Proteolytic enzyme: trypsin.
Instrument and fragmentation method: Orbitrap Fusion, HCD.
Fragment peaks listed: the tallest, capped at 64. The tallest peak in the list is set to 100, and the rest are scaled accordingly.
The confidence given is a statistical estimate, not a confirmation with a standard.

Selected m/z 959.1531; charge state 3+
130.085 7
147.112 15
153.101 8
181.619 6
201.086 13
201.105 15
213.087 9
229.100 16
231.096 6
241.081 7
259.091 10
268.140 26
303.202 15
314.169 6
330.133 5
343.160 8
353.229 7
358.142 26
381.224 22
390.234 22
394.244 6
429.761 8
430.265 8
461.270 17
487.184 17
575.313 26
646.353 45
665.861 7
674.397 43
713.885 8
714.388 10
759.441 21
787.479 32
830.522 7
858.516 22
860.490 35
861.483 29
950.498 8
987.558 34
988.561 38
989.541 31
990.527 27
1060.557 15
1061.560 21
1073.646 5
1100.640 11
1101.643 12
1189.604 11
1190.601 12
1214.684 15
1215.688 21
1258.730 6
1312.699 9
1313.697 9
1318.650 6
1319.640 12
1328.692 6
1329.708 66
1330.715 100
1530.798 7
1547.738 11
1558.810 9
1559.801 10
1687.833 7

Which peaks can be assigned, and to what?
y1 +K	147.112
y3 +GV	303.202
y4 +S	390.234
y5 +A	461.270
y6 +N	575.313
y7 +A	646.353
y8 +I	759.441
y9 +T	860.490
y11 +AE	1060.557
y12 +E	1189.604
y13 +E	1318.650
b2 +[-17.0265]-QR	268.140
b3 +I	381.224
b6 +PPV	674.397
b7 +L	787.479
b7++	394.244
b8 +A	858.516
b8++	429.761
b9 +E	987.558
b10 +L	1100.640
b11 +N	1214.684
b12 +D	1329.708
b13++ +P	713.885
y1-NH3	130.085
b12-NH3	1312.699
a3	353.229
a8	830.522
internal AE	201.086
internal PM-CO	201.105
internal DP	213.087
internal PM	229.100
internal ET	231.096
internal EE-H2O	241.081
internal EE	259.091
internal LAE	314.169
internal LND	343.160
internal PME	358.142
internal PMEE	487.184
b8++ M+1	430.265
b13++ M+1	714.388
b9 M+1	988.561
b10 M+1	1101.643
y12 M+1	1190.601
b11 M+1	1215.688
b12-NH3 M+1	1313.697
b12 M+1	1330.715

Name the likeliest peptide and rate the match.
* [-17.0265]-QRIPPVLAELNDPMEEAETIANASGVK (almost certain)